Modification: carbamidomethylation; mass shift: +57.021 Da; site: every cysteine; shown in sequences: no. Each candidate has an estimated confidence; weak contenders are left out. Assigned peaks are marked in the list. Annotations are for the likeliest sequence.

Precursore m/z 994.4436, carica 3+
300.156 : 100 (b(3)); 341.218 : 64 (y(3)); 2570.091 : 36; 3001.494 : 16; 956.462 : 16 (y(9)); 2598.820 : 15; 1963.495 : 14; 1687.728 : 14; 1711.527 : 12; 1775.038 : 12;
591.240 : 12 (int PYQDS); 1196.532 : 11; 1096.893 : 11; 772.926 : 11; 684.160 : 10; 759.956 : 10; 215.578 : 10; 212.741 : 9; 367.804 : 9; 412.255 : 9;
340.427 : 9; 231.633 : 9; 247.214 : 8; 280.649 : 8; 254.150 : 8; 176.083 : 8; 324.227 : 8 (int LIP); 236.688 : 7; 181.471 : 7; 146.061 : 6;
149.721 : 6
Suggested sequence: ADLIPYQDSPEDQDYSSTSSETPNPPK [weak]
Observed mass: 2980.309 Da

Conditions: The sample is from Mus musculus. Recorded for this sample: material: RNA pull-down eluate from differentiated neuronal cell lysate; extract: desthiobiotinylated RNA affinity purification. Digestion: trypsin. Acquisition instrument: Q Exactive HF. The peak lists were processed by MaxQuant, which moves fragments of known charge to their 1+ m/z.